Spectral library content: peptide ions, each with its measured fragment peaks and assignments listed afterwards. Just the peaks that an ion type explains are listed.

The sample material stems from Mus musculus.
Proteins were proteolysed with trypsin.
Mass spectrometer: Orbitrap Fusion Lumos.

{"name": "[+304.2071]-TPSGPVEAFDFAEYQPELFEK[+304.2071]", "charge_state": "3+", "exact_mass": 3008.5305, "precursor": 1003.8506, "mz": [1305.6608,1194.6642,1190.6340,1177.6378,1066.6071,1043.5665,972.5301,969.5573,843.4874,840.5118,825.4763,815.4930,744.4194,727.4289,659.3028,647.3666,629.3567,590.3459,580.3610,572.3351,567.2765,562.3499,533.8060,463.1811,451.3189,438.2337,410.1706,406.2611,383.1906,378.2661,340.1859,334.1385,326.1700,305.2137,292.1288,263.1017,235.1069,227.1019,226.1183,219.1123,201.0863,199.1070,197.1278,191.1172,185.0918,173.0916,169.1330,155.0808,136.0752,120.0803], "intensity": [264,34,125,105,854,459,781,36,743,280,88,375,386,466,52,768,108,233,473,45,87,90,33,85,744,71,52,999,51,81,121,113,92,257,85,164,101,280,34,147,156,139,50,94,41,50,138,79,242,505], "ion": ["b10","y7","b9","y7-NH3","y6","b8","b7","y5","b6","y4","b6-H2O","a6","b5","y3","int PVEAFD","b4","b4-H2O","b3","y2","b3-H2O","int PSGPVE","a3","y6^2","int EAFD","y1","int PSGPV","int FDF","b1","int GPVE","a1","int PEL","int AFD","int PVE","tag ion","int YQ","int FD","int FD-CO","int PE","int QP","int AF","int EA","int PE-CO","int PV","int AF-CO","int PS","int EA-CO","int PV-CO","int GP","imm(Y)","imm(F)"]}
ID confidence: very strong

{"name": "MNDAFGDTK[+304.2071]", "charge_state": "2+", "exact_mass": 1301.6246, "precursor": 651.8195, "mz": [1057.5443,942.5199,871.4807,853.4746,724.4137,706.4021,667.3926,649.3821,552.3660,451.3187,448.1817,432.1539,415.1270,414.1428,404.1584,361.1167,344.0901,343.1064,334.1392,320.1232,305.2136,301.1134,246.0900,230.0765,229.0635,219.1121,218.0949,217.0815,205.0963,202.0819,191.1173,187.0708,177.1017,159.0758,120.0804], "intensity": [33,27,261,36,646,85,197,45,526,462,27,78,46,28,81,999,243,48,41,69,303,355,351,493,143,32,48,23,21,47,82,48,31,46,442], "ion": ["y7","y6","y5","y5-H2O","y4","y4-H2O","y3","y3-H2O","y2","y1","int NDAF","b4","b4-NH3","b4-H2O","a4","b3","b3-NH3","b3-H2O","int DAF","int FGD","tag ion","int NDA","b2","int ND","b2-NH3","int AF","a2","int DT","int FG","int ND-CO","int AF-CO","int DA","int FG-CO","int DA-CO","imm(F)"]}
ID confidence: very strong

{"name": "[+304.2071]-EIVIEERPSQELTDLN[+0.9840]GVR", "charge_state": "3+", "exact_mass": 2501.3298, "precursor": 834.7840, "mz": [2502.3274,2172.1294,2069.0757,2057.1021,1944.0162,1614.8029,1485.7605,1329.6581,1311.6504,1232.6116,1156.6462,1017.5689,888.5334,888.4756,775.3906,759.4919,674.3453,646.4078,618.4119,587.3441,559.3182,555.2766,547.3394,542.2921,519.3452,446.2347,442.1920,434.2559,429.2083,428.2238,406.2608,331.2081,314.1816,313.1498,305.2137,295.1392,274.1868,257.1600,243.1331,213.1594,185.1642,175.1185,158.0920,157.1080,157.0968,112.0865], "intensity": [237,49,31,19,162,65,46,130,32,30,32,23,46,45,29,67,22,154,12,12,430,15,119,29,14,186,28,139,78,50,25,999,70,16,47,17,20,35,20,19,26,294,108,12,32,19], "ion": ["precursor","b16","y18","b15","b14","y14","y13","y12","y12-H2O","y11","b7-NH3","b6","b5","y8","y7","b4","y6","b3","a3","b7^2","y5","int PSQEL","b2","y5-NH3","a2","y4","int PSQE","b1","y4-NH3","y4-H2O","a1","y3","y3-NH3","int PSQ","tag ion","int PSQ-H2O","y2","y2-NH3","int IE","int IV","int IV-CO","y1","y1-NH3","y1-H2O","int GV","imm(R-NH3)"]}
ID confidence: very strong